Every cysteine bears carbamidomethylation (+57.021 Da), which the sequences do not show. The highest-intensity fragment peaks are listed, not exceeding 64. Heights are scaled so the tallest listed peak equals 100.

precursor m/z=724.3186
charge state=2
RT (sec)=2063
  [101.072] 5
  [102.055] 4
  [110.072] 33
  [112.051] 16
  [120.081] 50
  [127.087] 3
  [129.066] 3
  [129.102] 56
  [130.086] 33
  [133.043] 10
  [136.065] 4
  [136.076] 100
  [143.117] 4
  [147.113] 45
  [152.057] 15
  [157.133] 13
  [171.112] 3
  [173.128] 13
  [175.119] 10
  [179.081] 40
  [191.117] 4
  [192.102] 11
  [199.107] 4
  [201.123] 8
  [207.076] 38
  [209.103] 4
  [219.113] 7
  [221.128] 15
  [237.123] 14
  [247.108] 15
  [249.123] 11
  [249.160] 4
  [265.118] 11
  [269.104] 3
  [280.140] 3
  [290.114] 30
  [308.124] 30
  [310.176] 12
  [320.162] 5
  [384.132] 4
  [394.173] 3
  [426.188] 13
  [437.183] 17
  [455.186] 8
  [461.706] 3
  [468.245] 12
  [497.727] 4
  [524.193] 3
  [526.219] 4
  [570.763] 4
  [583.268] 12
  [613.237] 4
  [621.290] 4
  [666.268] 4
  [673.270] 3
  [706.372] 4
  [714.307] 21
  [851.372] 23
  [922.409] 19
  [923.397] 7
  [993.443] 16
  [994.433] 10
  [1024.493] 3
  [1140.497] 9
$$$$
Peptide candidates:
1. (+43.01)-YTFAAHMDGTYK [0.99]
Mods: carbamylation on the N-terminus
Molecular formula: C65H90N16O20S
Calculated mass: 1446.6238 Da
Precursor mass error: -0.8 ppm
From protein: Transmembrane emp24 domain-containing protein 2 (TMED2, Q15363)
Observed mass: 1446.623 Da
Order taken from the database: G9-T10
Peak annotations:
* 147.113 = y1
* 310.176 = y2
* 468.245 = y4
* 583.268 = y5
* 714.307 = y6
* 851.372 = y7
* 426.188 = y7 2+
* 922.409 = y8
* 461.706 = y8 2+
* 993.443 = y9
* 570.763 = y10 2+
* 621.290 = y11 2+
* 207.076 = b1
* 308.124 = b2
* 455.186 = b3
* 129.102 = y1-H2O
* 130.086 = y1-NH3
* 290.114 = b2-H2O
* 437.183 = b3-H2O
* 179.081 = a1
* 191.117 = int FA-CO
* 209.103 = int AH
* 219.113 = int FA
* 221.128 = int TF-CO
* 237.123 = int TY-CO
* 247.108 = int TY-H2O
* 249.123 = int TF
* 265.118 = int TY
* 269.104 = int HM
* 280.140 = int AAH
* 320.162 = int TFA
* 384.132 = int HMD
* 110.072 = H immonium
* 120.081 = F immonium
* 136.076 = Y immonium

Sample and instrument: The biological source of the sample is Homo sapiens. Sample details: material: lung tissue; clinical group: lung squamous cell carcinoma tumor; method: label-free LC-MS/MS, Q Exactive, basic reversed-phase fractionation; fraction: bRPLC fraction 04. The peptides result from digestion with trypsin. The spectra were recorded with HCD fragmentation.